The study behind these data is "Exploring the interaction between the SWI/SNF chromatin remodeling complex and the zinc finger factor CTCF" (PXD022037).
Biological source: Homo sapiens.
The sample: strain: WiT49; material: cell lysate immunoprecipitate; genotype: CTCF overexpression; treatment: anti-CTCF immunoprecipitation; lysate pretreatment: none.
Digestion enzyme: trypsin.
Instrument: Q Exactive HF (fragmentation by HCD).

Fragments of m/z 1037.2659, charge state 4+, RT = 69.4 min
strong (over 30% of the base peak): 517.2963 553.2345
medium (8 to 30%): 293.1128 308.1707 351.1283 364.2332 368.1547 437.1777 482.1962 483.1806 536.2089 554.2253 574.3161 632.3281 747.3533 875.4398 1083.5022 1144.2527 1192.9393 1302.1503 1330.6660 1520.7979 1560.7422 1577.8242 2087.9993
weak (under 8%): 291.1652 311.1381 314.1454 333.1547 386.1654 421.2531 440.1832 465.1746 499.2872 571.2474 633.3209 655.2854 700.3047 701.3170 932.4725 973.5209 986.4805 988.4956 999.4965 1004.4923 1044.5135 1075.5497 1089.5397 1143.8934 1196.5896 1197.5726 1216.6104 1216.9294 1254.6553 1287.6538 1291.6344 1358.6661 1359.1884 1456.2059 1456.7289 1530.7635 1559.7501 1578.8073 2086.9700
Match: unknown
Measured neutral mass: 4145.034 Da